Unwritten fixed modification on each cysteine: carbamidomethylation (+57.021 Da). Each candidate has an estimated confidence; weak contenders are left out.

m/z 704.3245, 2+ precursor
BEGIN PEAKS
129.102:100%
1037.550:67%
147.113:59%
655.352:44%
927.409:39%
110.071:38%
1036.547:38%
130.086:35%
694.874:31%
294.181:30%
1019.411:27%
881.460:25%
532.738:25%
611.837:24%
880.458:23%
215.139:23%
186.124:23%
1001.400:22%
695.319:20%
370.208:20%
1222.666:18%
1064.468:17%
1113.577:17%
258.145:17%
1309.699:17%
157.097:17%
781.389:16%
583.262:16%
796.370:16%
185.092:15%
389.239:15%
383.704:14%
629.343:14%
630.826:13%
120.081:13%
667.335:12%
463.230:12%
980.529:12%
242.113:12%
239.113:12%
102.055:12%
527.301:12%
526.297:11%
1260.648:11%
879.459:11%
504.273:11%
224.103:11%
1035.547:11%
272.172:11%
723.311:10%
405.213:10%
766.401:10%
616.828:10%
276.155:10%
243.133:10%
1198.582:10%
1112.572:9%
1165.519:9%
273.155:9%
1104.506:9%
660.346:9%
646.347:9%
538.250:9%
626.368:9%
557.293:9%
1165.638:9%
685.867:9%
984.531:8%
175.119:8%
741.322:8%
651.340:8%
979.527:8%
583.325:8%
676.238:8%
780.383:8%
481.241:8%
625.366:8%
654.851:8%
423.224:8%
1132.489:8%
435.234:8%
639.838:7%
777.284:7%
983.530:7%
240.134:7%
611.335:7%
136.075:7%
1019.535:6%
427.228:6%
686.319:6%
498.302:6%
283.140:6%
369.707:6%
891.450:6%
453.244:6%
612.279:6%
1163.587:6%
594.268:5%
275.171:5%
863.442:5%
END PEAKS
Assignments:
102.06,a(1)
110.07,Imm-H
129.10,y(1)-18
130.09,y(1)-17
136.08,Imm-Y
147.11,y(1)
215.14,a(2)
243.13,b(2)
258.15,y(2)-18
276.16,y(2)
389.24,y(3)
453.24,a(4)
463.23,b(4)-18
481.24,b(4)
532.74,y(8)^2
583.26,y(9)^2
594.27,b(5)-18
612.28,b(5)
695.32,prec-18^2
723.31,b(6)-18
741.32,b(6)
796.37,y(6)
927.41,y(7)
1001.40,b(8)-18
1019.41,b(8)
1064.47,y(8)
1104.51,a(9)
1132.49,b(9)
1165.52,y(9)
Interpretation: ELTHMEYDLEK
Confidence: 0.99
Runners-up: none close
Mods: none
Elemental formula: C61H94N14O22S
Calculated monoisotopic mass: 1406.6388 Da
Mass error: -3.1 ppm
Intensity explained: 39%
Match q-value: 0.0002
Taxon: Homo sapiens
Residues whose order the peaks leave open: E1-L2, Y7-D8

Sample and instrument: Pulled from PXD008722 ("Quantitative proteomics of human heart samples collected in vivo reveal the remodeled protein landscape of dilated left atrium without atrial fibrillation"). Organism of origin: Homo sapiens. The sample: material: right atrium biopsy; clinical group: mitral valve regurgitation; fraction: 3. Proteolytic enzyme: trypsin. Mass spectrometer Q Exactive, fragmentation HCD.